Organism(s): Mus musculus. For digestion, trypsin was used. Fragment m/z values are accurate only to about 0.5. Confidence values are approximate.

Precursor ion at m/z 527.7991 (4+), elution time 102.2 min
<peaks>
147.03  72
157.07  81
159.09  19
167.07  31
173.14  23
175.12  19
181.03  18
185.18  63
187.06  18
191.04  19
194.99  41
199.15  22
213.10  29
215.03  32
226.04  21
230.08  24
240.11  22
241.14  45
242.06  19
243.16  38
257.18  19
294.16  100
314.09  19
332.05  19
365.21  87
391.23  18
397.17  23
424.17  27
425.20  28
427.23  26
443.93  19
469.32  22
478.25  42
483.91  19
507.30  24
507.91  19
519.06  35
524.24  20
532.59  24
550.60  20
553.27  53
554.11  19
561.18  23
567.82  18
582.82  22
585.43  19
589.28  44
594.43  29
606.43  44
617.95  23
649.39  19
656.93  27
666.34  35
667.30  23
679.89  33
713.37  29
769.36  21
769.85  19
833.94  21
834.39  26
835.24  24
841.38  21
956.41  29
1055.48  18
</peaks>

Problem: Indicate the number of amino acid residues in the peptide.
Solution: 18 amino acid residues.

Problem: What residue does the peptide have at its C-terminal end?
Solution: Lysine, symbol K.

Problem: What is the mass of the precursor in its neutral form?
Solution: (m/z − 1.00728) × 4 = 2107.167 Da.

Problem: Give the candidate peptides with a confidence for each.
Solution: QEALELIKKGYTQQLAFK
Estimated confidence: 99%

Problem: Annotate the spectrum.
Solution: y1 +K at 147.03, y2 +F at 294.16, y3 +A at 365.21, y4 +L at 478.25, y5 +Q at 606.43, y9 at 1055.48, y12^2 +IKK at 713.37, y14^2 +EL at 833.94, y16^3 +AL at 617.95, y5-NH3 at 589.28, b4-H2O at 424.17, b5-H2O at 553.27, b6-H2O at 666.34, a2 at 230.08, y13^2 or a7 at 769.36, b5-H2O 13C at 554.11

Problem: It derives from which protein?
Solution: Complement C3 (C3, P01027), residues 1043 to 1060.